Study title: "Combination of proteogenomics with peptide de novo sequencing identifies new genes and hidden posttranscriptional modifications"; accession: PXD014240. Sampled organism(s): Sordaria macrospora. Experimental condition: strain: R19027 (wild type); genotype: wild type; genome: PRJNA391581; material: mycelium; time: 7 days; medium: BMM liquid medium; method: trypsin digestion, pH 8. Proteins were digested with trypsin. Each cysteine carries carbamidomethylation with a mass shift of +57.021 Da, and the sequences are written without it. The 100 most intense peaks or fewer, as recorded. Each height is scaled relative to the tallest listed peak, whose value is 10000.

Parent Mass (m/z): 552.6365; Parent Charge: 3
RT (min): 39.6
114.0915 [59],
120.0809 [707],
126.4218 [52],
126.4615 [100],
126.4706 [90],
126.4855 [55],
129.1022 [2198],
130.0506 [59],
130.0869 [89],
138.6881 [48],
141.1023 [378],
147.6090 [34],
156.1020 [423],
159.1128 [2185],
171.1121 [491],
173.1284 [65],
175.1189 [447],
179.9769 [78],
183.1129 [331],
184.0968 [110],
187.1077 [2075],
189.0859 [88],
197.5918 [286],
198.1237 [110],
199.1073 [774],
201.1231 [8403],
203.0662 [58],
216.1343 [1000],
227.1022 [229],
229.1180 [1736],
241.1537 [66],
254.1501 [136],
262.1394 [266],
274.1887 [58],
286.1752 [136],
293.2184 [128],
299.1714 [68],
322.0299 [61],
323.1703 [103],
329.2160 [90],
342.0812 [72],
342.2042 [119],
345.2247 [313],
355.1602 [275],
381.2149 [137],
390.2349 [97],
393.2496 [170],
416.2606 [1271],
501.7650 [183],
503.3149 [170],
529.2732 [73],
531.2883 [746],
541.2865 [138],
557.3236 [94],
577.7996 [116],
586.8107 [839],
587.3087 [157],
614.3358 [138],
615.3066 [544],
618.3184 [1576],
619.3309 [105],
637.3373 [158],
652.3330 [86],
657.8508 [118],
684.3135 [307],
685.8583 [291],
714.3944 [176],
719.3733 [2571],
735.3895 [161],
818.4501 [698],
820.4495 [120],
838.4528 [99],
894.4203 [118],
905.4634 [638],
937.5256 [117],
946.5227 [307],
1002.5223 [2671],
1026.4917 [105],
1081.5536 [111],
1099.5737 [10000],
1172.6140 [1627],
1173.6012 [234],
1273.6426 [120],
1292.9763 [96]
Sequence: DIISKPPSVTSDAAVR [very strong]
Modified residues: none
Chemical formula: C71H122N20O25
Mass error: -0.8 ppm
Bond coverage: 13 of 15
Protein: PCI domain-containing protein (SMACR_02340, A0A8S8ZYV4)
Organism: Sordaria macrospora
Observed mass: 1654.888 Da
Stretches of unproven order: D1-I2, S8-V9
Peak annotations: 1099.5737 = y11+ | 201.1231 = a2+ | 1002.5223 = y10+ | 719.3733 = y7+ | 159.1128 = internal SV-CO | 187.1077 = internal SV | 229.1180 = b2+ | 618.3184 = y6+ | 416.2606 = y4+ | 216.1343 = internal SK | 531.2883 = y5+ | 905.4634 = y9+ | 171.1121 = internal AV | 175.1189 = y1+ | 345.2247 = y3+ | 501.7650 = y10++ | 714.3944 = y14++ | 541.2865 = y11-H2O++ | 614.3358 = y12++ | 381.2149 = internal PPSV | 820.4495 = b8-H2O+ | 342.2042 = b3+ | 657.8508 = y13++ | 937.5256 = b9+ | 1081.5536 = y11-H2O+ | 198.1237 = internal SK-H2O | 557.3236 = b5+ | 329.2160 = internal ISK | 189.0859 = internal TS | 274.1887 = y2+ | 203.0662 = internal SD